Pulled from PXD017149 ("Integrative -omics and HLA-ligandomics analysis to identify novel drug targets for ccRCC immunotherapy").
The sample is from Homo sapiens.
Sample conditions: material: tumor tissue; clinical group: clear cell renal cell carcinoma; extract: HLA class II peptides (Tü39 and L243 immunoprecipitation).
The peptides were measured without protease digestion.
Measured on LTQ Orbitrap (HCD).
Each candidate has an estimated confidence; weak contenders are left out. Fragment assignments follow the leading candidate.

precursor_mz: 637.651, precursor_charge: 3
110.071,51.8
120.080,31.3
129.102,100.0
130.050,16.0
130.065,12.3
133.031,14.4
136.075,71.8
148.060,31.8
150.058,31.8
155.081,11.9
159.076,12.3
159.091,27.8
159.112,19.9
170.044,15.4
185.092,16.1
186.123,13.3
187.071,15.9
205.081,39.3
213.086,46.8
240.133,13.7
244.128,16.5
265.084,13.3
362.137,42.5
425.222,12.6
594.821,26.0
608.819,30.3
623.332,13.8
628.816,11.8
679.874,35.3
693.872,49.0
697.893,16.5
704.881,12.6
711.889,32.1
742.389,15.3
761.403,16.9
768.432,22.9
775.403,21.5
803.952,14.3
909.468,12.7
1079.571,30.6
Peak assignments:
m/z 150.058: y1
m/z 265.084: y2
m/z 362.137: y3
m/z 155.081: b2
m/z 909.468: b8
m/z 1079.571: b10
m/z 608.819: b11++
m/z 693.872: b13++
m/z 775.403: b14++
m/z 628.816: b12-NH3++
m/z 110.071: immonium H
m/z 136.075: immonium Y
Top hit: GPHRYIANLGHGLYPDM (very high)
PTMs: none | Elemental formula: C86H127N25O23S | Calculated monoisotopic mass: 1909.9257 Da | Cleavages seen: 8 of 16 | From protein: Uroporphyrinogen decarboxylase (UROD, P06132) | Taxon: Homo sapiens | Observed mass: 1909.931 Da | Order taken from the database: G1-P2, H3-N8, L9-G10, G12-L13